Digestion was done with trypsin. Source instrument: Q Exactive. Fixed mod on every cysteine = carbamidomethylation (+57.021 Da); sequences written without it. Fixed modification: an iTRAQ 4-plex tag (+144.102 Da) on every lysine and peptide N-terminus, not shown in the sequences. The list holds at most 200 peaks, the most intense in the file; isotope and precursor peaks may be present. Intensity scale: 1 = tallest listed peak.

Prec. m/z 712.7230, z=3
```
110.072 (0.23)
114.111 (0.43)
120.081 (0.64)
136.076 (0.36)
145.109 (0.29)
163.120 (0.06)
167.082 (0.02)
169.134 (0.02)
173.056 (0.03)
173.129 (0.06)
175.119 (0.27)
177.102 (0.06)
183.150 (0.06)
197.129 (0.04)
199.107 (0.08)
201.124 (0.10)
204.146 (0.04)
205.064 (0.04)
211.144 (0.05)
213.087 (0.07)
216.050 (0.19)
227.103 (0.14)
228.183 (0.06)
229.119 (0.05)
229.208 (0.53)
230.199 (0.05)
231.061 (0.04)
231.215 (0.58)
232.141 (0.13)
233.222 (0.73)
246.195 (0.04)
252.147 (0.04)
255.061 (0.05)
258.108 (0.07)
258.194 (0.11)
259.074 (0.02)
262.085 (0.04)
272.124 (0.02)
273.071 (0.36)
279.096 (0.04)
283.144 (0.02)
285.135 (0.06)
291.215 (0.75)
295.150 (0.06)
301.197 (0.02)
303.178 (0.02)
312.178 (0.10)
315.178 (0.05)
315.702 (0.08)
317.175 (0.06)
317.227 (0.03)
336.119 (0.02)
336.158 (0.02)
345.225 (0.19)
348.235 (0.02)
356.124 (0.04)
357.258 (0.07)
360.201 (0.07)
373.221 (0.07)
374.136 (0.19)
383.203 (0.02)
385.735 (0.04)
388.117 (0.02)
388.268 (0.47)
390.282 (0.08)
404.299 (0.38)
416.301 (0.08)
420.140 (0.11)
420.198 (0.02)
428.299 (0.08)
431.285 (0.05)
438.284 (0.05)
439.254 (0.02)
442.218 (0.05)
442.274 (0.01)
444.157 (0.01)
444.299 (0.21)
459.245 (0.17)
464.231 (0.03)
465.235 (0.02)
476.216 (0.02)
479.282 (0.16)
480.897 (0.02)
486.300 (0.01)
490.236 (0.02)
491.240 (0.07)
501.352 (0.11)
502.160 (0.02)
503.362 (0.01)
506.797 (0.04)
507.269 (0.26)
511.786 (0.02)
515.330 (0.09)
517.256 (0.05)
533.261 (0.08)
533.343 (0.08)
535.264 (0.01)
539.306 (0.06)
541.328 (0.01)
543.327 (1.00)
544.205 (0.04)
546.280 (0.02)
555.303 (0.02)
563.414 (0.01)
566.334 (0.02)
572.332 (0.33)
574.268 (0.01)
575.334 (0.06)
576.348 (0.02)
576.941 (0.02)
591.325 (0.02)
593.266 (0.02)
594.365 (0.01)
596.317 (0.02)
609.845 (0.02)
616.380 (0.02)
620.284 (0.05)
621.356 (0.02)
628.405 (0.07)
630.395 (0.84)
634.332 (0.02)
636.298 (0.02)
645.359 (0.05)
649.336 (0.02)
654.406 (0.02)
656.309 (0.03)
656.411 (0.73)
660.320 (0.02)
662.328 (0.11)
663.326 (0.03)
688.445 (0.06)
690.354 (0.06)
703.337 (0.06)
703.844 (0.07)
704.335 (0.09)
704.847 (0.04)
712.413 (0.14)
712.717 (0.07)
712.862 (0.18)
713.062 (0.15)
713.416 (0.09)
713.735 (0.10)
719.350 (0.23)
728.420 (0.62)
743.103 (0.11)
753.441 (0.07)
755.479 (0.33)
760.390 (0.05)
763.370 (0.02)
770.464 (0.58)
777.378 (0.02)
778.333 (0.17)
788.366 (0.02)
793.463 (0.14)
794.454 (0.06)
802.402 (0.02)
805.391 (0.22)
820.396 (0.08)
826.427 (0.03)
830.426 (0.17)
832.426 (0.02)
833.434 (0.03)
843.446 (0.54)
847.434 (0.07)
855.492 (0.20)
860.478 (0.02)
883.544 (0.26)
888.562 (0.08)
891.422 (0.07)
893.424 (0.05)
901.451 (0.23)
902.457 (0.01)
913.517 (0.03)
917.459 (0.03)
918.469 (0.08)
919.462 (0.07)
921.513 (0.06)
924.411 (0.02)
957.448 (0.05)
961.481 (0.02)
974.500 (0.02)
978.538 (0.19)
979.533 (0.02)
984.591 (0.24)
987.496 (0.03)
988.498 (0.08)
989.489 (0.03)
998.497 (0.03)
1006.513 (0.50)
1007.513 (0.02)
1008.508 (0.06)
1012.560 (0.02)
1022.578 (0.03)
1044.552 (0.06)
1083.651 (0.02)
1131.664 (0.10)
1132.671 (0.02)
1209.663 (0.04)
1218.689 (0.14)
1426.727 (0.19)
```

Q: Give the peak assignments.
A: tag reporter at 114.111 | immonium F at 120.081 | whole tag at 145.109 | a1 at 204.146 | b1 at 232.141 | y1 at 291.215 | a2 at 317.227 | b2 at 345.225 | PER internal at 383.203 | y5^2 at 385.735 | y2 at 388.268 | a3 at 416.301 | y6^2 at 442.274 | b3 at 444.299 | y8^2 at 566.334 | b4 at 575.334 | y9^2 at 609.845 | b5 at 690.354 | y5-NH3 at 753.441 | y5 at 770.464 | b6-NH3 at 788.366 | b6 at 805.391 | y6 at 883.544 | b7-NH3 at 901.451 | b7-NH3 M+1 at 902.457 | b7 at 918.469 | y7 at 984.591 | b8-H2O at 987.496 | y8 at 1131.664 | y8 M+1 at 1132.671 | y9 at 1218.689

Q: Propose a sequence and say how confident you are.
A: SLVMN(+0.98)DLSFTLPERPK - confident